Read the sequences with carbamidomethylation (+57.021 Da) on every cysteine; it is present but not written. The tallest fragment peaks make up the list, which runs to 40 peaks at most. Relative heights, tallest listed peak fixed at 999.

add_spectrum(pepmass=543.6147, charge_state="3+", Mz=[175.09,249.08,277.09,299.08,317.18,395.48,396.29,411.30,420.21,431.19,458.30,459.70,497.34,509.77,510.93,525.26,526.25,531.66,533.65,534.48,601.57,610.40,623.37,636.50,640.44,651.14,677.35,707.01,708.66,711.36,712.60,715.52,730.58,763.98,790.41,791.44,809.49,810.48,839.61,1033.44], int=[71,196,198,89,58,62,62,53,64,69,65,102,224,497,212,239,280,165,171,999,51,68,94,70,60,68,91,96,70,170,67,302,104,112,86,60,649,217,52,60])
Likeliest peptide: VVSEDFLQDVSASTK[+4.0251]
Posterior probability: 0.90
Modified residues: a SILAC label on K15
Chemical formula: C70H109[2H]4N17O27
Calculated mass: 1627.8243 Da
Mass error: -1.2 ppm
Intensity explained: 26%
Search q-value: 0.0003
Protein: Poly [ADP-ribose] polymerase 1 (PARP1, P09874)
Organism: Homo sapiens
Measured neutral mass: 1627.822 Da
Order taken from the database: S3-F6, A12-K15
Annotation: 715.52: y13 2+; 497.34: y5; 249.08: y5 2+; 711.36: y7; 459.70: b8 2+; 707.01: y13-H2O 2+; 677.35: b6; 299.08: y6 2+; 790.41: b7; 610.40: b11 2+; 420.21: y8 2+; 1033.44: b9; 411.30: y8-H2O 2+; 839.61: y8

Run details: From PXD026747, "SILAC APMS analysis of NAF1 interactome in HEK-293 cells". The sample analysed here came from Homo sapiens. Proteins were digested with trypsin. Instrument = LTQ Orbitrap Elite. The fragment scans are low resolution (about ±0.5 m/z).